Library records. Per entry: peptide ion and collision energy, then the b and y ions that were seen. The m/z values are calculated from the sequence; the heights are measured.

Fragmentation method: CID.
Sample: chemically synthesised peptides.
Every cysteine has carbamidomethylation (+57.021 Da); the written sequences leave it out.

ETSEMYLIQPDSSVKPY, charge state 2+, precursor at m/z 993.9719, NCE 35
279.134 3 y2+
407.229 14 y3+
506.297 1 y4+
578.213 2 b5+
593.329 4 y5+
623.838 2 y11++
680.361 30 y6+
705.369 2 y12++
741.276 6 b6+
795.388 10 y7+
835.411 1 y14++
854.360 17 b7+
878.927 2 y15++
892.441 100 y8+
903.435 8 b16++
929.451 5 y16++
967.444 38 b8+
1020.500 43 y9+
1095.503 42 b9+
1133.584 25 y10+
1246.668 20 y11+
1307.582 19 b11+
1394.614 4 b12+
1409.731 10 y12+
1481.646 2 b13+
1540.772 3 y13+
1580.715 18 b14+
1708.810 38 b15+

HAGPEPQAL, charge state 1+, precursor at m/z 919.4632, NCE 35
428.250 82 y4+
492.220 52 b5+
557.293 2 y5+
589.273 2 b6+
654.346 21 y6+
711.367 100 y7+
717.331 25 b7+
782.404 30 y8+
788.369 56 b8+

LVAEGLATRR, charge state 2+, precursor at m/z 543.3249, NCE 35
175.119 24 y1+
213.160 20 b2+
284.197 9 b3+
308.698 2 y5++
331.220 2 y2+
337.209 100 y6++
401.730 8 y7++
413.239 5 b4+
432.268 6 y3+
437.249 37 y8++
456.269 5 b9++
470.261 4 b5+
486.783 44 y9++
503.305 16 y4+
583.345 2 b6+
616.389 3 y5+
654.382 2 b7+
673.410 15 y6+
802.453 4 y7+
873.490 12 y8+
911.531 28 b9+

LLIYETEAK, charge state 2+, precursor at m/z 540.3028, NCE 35
218.150 2 y2+
227.175 34 b2+
340.259 11 b3+
347.193 2 y3+
427.219 16 y7++
448.240 5 y4+
483.761 1 y8++
503.323 3 b4+
577.283 11 y5+
632.365 3 b5+
733.413 1 b6+
740.346 57 y6+
853.430 100 y7+
862.456 2 b7+
933.493 2 b8+
966.514 3 y8+

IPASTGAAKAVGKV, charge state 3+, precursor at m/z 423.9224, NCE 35
211.144 7 b2+
473.308 3 y5+
494.793 10 y11++
530.311 45 y12++
576.840 14 b13++
578.838 100 y13++

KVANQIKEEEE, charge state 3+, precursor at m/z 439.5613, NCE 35
148.060 23 y1+
271.158 11 b5++
277.103 3 y2+
299.208 2 b3+
327.700 23 b6++
388.687 2 y6++
391.748 2 b7++
406.146 2 y3+
413.251 5 b4+
456.269 5 b8++
520.790 16 b9++
535.188 3 y4+
541.309 31 b5+
545.257 2 y9++
585.312 100 b10++
594.791 20 y10++
654.393 8 b6+
663.283 33 y5+
776.367 5 y6+

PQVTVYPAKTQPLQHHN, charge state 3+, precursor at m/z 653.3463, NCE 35
226.119 14 b2+
270.120 3 y2+
325.187 12 b3+
373.191 2 y6++
407.179 3 y3+
426.235 3 b4+
487.744 2 y8++
525.303 6 b5+
535.237 2 y4+
543.303 3 b10++
551.791 2 y9++
587.310 4 y10++
607.332 4 b11++
635.836 14 y11++
688.366 7 b6+
717.368 42 y12++
745.374 21 y6+
766.902 19 y13++
776.430 1 b14++
817.426 66 y14++
844.960 6 b15++
856.456 6 b8+
866.960 100 y15++
873.433 2 y7+
913.489 9 b16++
930.989 6 y16++
974.480 5 y8+
984.551 2 b9+
1270.665 2 y11+

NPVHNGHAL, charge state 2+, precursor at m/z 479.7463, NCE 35
203.139 7 y2+
212.103 9 b2+
311.171 19 b3+
324.664 5 y6++
340.198 2 y3+
374.198 29 y7++
378.680 45 b7++
397.219 6 y4+
414.199 100 b8++
422.725 34 y8++
448.230 15 b4+
511.262 15 y5+
562.273 3 b5+
619.295 2 b6+
648.321 53 y6+
747.390 10 y7+
756.354 12 b7+